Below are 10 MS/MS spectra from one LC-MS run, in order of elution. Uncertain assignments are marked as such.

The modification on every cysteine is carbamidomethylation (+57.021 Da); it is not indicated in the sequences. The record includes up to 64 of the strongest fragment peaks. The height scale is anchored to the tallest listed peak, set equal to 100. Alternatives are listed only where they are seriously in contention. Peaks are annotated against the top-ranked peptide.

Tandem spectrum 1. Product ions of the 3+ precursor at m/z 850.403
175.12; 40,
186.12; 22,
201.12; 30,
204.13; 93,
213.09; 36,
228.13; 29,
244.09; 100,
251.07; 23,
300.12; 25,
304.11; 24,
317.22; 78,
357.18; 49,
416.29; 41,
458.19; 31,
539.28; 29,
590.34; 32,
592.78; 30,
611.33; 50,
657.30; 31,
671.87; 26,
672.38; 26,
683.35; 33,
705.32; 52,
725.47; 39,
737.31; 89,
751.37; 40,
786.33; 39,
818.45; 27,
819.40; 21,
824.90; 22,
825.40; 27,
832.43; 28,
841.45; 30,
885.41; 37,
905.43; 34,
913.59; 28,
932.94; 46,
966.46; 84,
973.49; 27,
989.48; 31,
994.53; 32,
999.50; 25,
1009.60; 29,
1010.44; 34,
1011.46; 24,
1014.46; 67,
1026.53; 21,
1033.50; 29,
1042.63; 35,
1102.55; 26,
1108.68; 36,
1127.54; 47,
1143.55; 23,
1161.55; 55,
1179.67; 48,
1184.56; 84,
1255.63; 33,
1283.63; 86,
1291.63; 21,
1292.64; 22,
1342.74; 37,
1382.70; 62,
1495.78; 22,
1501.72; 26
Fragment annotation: 175.12 y_1 | 611.33 y_5 | 1161.55 y_10 | 1501.72 y_13 | 751.37 y_13²⁺ | 824.90 y_14²⁺ | 932.94 y_16²⁺ | 989.48 y_17²⁺ | 228.13 b_2 | 458.19 b_4 | 1143.55 y_10-H2O | 1127.54 b_10-NH3 | 825.40 y_14²⁺ isotope
Peptide: INDDLISEFPDKFGSCVPHTTR isolated at M+1 (fairly high) or IN[Deamidated]DDLISEFPDKFGSCVPHTTR (very low)
Modifications: only the fixed ones | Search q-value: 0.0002 | Measured neutral mass: 2548.187 Da (M+1 peak) | Residues whose order the peaks leave open: I1-N2, S7-E8, P10-K12, F13-V17, P18-T21

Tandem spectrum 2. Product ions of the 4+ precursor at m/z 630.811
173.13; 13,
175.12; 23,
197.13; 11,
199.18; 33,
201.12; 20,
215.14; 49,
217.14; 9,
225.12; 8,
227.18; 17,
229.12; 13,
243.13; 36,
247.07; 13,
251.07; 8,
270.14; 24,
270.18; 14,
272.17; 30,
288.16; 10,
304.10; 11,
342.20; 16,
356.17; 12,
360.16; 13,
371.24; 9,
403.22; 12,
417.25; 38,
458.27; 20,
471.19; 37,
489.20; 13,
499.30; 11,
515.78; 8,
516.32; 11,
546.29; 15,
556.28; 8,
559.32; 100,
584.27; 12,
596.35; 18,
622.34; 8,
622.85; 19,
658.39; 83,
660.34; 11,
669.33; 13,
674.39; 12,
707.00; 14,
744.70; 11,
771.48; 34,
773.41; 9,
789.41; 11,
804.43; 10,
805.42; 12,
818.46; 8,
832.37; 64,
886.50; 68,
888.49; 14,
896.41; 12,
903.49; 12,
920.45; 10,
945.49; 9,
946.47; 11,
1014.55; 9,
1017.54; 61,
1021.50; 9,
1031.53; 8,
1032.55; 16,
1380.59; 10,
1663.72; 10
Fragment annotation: 175.12 y_1 | 417.25 y_3 | 546.29 y_4 | 674.39 y_5 | 805.42 y_6 | 403.22 y_6²⁺ | 920.45 y_7 | 1021.50 y_8 | 1380.59 y_11 | 1663.72 y_13 | 832.37 y_13²⁺ | 896.41 y_14²⁺ | 707.00 y_17³⁺ | 744.70 y_18³⁺ | 288.16 b_3 | 270.14 b_3-H2O | 342.20 internal LLD
Peptide: SSILLDVKPWDDETDMKELER isolated at M+1 (low) or SSIILDVKPWDDETDMKELER isolated at M+1 (low)
Measured neutral mass: 2519.215 Da (M+1 peak)

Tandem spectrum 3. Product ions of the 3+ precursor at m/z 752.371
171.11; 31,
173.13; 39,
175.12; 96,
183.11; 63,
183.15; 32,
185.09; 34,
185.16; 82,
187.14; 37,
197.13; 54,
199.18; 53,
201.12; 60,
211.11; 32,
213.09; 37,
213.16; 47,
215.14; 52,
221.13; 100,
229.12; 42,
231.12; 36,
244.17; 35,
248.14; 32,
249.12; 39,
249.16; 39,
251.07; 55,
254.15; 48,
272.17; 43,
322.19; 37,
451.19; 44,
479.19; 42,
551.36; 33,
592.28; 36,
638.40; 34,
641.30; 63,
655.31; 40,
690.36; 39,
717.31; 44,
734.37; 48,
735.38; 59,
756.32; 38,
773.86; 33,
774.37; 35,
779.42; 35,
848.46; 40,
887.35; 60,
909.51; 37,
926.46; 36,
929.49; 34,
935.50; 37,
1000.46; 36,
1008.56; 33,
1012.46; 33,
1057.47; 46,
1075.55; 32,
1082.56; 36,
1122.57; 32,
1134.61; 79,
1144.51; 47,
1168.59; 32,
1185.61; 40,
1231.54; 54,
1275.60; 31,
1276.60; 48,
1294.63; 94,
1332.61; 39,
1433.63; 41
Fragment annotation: 175.12 y_1 | 641.30 y_5 | 756.32 y_6 | 887.35 y_7 | 1000.46 y_8 | 1057.47 y_9 | 1144.51 y_10 | 1231.54 y_11 | 1433.63 y_13 | 717.31 y_13²⁺ | 773.86 y_14²⁺ | 479.19 b_4-NH3 | 592.28 b_5-NH3 | 690.36 b_6-H2O | 248.14 a_2
Peptide: QFGYLVITTSSGIMDHEEAR isolated at M+1 (high)
Modifications: none | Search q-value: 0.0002 | From protein: 40S ribosomal protein S15a (pdam_00000557, A0A3M6TYB3) | Measured neutral mass: 2254.091 Da (M+1 peak) | Residues whose order the peaks leave open: Q1-V6, H16-A19

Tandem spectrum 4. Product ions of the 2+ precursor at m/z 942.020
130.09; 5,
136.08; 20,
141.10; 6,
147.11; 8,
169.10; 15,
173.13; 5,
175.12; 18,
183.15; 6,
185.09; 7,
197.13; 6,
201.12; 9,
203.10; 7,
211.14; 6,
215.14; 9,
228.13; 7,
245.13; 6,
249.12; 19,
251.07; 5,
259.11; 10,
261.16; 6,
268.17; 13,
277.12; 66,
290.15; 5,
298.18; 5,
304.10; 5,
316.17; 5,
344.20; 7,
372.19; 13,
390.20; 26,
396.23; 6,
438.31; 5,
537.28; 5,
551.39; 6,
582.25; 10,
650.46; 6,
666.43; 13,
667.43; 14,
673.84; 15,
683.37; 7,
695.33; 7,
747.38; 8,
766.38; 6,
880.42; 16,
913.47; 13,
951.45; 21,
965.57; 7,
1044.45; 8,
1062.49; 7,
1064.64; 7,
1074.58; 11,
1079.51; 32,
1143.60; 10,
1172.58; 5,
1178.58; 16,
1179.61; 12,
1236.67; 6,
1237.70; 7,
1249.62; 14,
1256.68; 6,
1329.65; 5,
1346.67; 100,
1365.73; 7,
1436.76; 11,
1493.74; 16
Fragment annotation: 438.31 b_4 | 551.39 b_5 | 650.46 b_6 | 965.57 b_9 | 1064.64 b_10 | 1236.67 b_12 | 1365.73 b_13 | 683.37 b_13²⁺ | 1436.76 b_14 | 215.14 y_2-H2O
Peptide: KPLVIVAEDVDGEALTTL (fairly high)
Modifications: none | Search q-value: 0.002 | Measured neutral mass: 1882.025 Da | Residues whose order the peaks leave open: K1-V4, A7-D9, D11-G12, L15-L18

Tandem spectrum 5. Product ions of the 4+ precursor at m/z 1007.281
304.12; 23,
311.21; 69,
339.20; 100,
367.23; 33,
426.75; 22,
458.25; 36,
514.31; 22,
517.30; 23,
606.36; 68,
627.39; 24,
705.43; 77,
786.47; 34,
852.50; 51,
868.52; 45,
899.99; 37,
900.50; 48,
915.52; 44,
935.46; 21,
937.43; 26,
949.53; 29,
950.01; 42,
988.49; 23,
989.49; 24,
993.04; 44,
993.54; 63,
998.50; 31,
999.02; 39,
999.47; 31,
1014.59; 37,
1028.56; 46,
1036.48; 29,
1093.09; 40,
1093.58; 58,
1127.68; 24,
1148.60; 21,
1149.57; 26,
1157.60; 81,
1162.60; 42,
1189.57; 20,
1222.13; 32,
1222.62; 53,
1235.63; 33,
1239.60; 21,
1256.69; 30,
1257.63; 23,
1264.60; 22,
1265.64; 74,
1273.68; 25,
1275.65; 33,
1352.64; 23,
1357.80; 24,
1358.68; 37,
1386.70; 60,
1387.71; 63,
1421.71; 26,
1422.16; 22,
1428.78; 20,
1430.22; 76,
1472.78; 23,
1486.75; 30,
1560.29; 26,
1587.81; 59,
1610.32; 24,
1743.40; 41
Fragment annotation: 458.25 y_3 | 868.52 y_7 | 1273.68 y_10 | 899.99 y_15²⁺ | 949.53 y_16²⁺ | 993.04 y_17²⁺ | 1028.56 y_18²⁺ | 1093.09 y_19²⁺ | 1157.60 y_20²⁺ | 1222.13 y_21²⁺ | 1265.64 y_22²⁺ | 1386.70 y_25²⁺ | 1430.22 y_26²⁺ | 1486.75 y_27²⁺ | 1560.29 y_28²⁺ | 1743.40 y_32²⁺ | 1162.60 y_32³⁺ | 1148.60 y_20-H2O²⁺ | 1421.71 y_26-NH3²⁺ | 339.20 internal VPAA | 367.23 internal VPGI | 514.31 internal PGIVF | 627.39 internal PGIVFL | 993.54 y_17²⁺ isotope
Peptide: TVPAAVPGIVFLSGGQSEEEASVNLNAINQYPGKKPWR isolated at M+2 (fairly high)
Modifications: none | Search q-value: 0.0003 | From protein: Fructose-bisphosphate aldolase (pdam_00014194, A0A3M6V532) | Measured neutral mass: 4025.095 Da (M+2 peak) | Residues whose order the peaks leave open: T1-V6, P7-V10, G14-Q16, N24-I28, N29-Y31, P32-K35, P36-R38

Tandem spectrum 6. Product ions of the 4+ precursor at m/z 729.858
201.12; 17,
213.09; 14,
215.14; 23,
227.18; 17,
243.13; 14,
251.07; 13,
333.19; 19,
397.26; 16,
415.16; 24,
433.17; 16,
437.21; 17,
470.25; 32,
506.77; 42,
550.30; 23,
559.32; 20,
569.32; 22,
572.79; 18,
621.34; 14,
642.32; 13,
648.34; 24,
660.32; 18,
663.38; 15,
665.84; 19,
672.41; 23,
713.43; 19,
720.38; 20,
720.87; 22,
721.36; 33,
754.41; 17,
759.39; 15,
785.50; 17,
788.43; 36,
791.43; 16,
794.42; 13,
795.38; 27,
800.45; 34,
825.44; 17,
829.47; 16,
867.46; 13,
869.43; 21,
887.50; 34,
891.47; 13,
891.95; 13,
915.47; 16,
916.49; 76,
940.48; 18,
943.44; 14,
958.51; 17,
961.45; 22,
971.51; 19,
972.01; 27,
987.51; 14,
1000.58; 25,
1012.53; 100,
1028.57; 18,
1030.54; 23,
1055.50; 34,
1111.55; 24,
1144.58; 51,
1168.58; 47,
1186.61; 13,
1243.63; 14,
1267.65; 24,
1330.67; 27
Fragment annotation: 397.26 y_3 | 754.41 y_6 | 825.44 y_7 | 940.48 y_8 | 1055.50 y_9 | 1168.58 y_10 | 1267.65 y_11 | 243.13 b_2 | 437.21 b_4 | 550.30 b_5 | 663.38 b_6 | 867.46 b_8 | 1111.55 b_10 | 215.14 a_2
Peptide: IEGHIIGFDEYM[Oxidation]NLVLDDAEEVHLK isolated at M+1 (fairly high) or IEGHIIGFDEYM[Oxidation]N[Deamidated]LVLDDAEEVHLK (very low)
Modifications: oxidation on M12 | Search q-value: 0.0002 | Measured neutral mass: 2915.403 Da (M+1 peak) | Residues whose order the peaks leave open: I1-E2, G3-H4, G7-F8, D9-E10, Y11-L14, E20-V22, H23-K25

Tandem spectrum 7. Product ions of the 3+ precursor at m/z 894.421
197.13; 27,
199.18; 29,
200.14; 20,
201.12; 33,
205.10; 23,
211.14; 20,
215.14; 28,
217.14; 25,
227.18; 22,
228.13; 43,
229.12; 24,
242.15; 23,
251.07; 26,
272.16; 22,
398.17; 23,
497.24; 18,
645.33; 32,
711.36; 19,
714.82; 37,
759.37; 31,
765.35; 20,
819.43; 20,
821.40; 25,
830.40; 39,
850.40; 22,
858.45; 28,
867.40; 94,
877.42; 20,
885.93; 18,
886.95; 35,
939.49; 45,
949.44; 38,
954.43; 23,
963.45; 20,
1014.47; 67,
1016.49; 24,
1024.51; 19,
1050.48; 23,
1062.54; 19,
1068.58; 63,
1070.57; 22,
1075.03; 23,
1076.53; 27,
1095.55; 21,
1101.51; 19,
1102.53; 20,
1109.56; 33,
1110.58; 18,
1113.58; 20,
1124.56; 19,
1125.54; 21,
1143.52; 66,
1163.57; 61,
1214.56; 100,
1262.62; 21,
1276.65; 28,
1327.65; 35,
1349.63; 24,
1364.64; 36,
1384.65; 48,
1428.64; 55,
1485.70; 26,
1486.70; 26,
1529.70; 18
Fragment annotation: 954.43 y_8 | 1101.51 y_9 | 1428.64 y_12 | 714.82 y_12²⁺ | 1529.70 y_13 | 765.35 y_13²⁺ | 850.40 y_15²⁺ | 885.93 y_16²⁺ | 205.10 b_2 | 1364.64 y_12-CH4SO | 877.42 y_16-NH3²⁺ | 963.45 b_9-H2O
Peptide: GFVENSYLAGLTPTEFYFHAM[Oxidation]GGR isolated at M+1 (medium) or GFVEN[Deamidated]SYLAGLTPTEFYFHAM[Oxidation]GGR (very low)
Measured neutral mass: 2680.241 Da (M+1 peak)

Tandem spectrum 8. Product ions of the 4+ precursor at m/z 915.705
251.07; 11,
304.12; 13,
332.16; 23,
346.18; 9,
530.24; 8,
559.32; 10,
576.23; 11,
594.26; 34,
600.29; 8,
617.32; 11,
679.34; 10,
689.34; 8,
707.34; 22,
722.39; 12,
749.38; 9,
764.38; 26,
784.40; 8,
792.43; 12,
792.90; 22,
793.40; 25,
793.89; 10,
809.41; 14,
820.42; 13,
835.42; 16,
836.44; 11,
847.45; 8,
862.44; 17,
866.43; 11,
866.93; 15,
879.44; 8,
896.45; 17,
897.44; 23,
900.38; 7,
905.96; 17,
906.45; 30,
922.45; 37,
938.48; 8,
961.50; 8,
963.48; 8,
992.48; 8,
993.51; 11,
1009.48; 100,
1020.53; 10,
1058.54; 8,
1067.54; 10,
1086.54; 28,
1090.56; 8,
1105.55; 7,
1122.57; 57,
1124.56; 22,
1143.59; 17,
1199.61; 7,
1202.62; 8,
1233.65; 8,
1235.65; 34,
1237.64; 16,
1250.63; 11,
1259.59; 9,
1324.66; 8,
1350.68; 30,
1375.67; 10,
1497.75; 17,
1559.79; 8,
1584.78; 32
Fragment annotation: 559.32 y_5 | 722.39 y_6 | 809.41 y_7 | 896.45 y_8 | 1584.78 y_14 | 792.90 y_14²⁺ | 847.45 b_8 | 879.44 y_8-NH3 | 784.40 y_14-NH3²⁺ | 793.40 y_14²⁺ isotope
Peptide: LALTTAEFLAYQCEN[Deamidated]HVLVILTDM[Oxidation]SSYAEALR (very low) or LALTTAEFLAYQCENHVLVILTDM[Oxidation]SSYAEALR isolated at M+1 (very low) or LALTTAEFLAYQ[Deamidated]CENHVLVILTDM[Oxidation]SSYAEALR (very low)
Measured neutral mass: 3658.791 Da

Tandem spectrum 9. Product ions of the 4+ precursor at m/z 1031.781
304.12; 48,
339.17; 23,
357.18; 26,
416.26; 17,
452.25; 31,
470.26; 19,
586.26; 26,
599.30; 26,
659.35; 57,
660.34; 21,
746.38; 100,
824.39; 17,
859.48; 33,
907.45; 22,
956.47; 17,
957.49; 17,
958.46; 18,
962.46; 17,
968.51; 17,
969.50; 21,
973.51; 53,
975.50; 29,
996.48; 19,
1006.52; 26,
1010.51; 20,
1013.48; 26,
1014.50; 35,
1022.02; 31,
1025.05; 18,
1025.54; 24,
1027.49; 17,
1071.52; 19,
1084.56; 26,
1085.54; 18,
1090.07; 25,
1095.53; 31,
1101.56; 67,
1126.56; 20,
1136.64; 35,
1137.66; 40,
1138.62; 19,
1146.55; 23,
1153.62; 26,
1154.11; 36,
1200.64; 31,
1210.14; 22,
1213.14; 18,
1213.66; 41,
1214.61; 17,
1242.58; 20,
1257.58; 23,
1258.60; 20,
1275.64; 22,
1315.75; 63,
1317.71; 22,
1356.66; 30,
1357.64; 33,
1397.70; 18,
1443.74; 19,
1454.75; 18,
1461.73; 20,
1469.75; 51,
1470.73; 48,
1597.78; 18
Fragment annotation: 416.26 y_3 | 659.35 y_6 | 746.38 y_7 | 973.51 y_9 | 1101.56 y_10 | 1200.64 y_11 | 1214.61 y_21²⁺ | 586.26 b_5 | 958.46 b_8 | 1071.52 b_9 | 1257.58 b_11 | 1356.66 b_12 | 1469.75 b_13 | 968.51 b_17²⁺ | 1025.05 b_18²⁺ | 1153.62 b_20²⁺ | 1210.14 b_21²⁺ | 1461.73 b_25²⁺ | 956.47 y_9-NH3 | 1084.56 y_10-NH3 | 1085.54 y_19-NH3²⁺ | 339.17 internal QEV-H2O | 357.18 internal QEV
Peptide: DAYVHPQFIADVIKPLQIEQIMDQEVQNLSGGELQR isolated at M+2 (fairly high)
Modifications: none | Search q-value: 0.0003 | From protein: ATP-binding cassette sub-family E member 1 (pdam_00008682, A0A3M6TFV3) | Measured neutral mass: 4123.095 Da (M+2 peak) | Residues whose order the peaks leave open: D1-H5, P6-F8, A10-D11, K14-P15, L16-Q17, E19-Q20, M22-E25, N28-L29, G31-E33, L34-R36

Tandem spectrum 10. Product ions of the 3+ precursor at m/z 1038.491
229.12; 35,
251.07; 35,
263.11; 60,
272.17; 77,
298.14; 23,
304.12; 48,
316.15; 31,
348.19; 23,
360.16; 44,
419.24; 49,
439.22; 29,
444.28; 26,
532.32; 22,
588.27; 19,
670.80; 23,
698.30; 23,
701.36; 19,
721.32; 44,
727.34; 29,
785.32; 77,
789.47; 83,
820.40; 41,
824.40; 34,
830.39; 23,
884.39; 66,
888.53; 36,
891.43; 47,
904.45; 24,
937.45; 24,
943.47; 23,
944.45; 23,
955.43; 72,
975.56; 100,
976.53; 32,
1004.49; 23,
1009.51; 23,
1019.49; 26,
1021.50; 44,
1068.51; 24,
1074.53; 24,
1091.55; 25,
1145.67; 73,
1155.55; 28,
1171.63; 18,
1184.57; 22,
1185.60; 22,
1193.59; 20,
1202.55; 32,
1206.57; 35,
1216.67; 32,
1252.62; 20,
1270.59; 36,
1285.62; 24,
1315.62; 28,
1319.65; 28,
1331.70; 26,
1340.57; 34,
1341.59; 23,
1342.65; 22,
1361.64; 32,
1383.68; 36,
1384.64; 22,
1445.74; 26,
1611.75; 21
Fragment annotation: 698.30 y_5 | 785.32 y_6 | 884.39 y_7 | 955.43 y_8 | 1068.51 y_9 | 1155.55 y_10 | 1270.59 y_11 | 1383.68 y_12 | 1611.75 y_14 | 1206.57 y_21²⁺ | 360.16 b_3 | 588.27 b_5 | 701.36 b_6 | 830.39 b_7 | 1202.55 b_10 | 1315.62 b_11 | 721.32 y_6-CH4SO | 820.40 y_7-CH4SO | 891.43 y_8-CH4SO | 1091.55 y_10-CH4SO | 298.14 internal LDS-H2O | 316.15 internal LDS
Peptide: MDLIDLEDEQIDAEVLDSLAVSM[Oxidation]DNFR isolated at M+1 (high)
Modifications: oxidation on M23 | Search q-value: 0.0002 | Measured neutral mass: 3112.451 Da (M+1 peak) | Residues whose order the peaks leave open: M1-L3, I4-D5, D8-Q10, D12-A13, E14-V15, M23-R27

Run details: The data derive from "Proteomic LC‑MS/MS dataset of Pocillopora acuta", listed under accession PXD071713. The origin of the sample is Pocillopora acuta. Conditions of this sample: material: whole larvae (pool of 10); time: planula larva. The proteins underwent trypsin digestion. MS instrument: Q Exactive HF | fragmentation: HCD.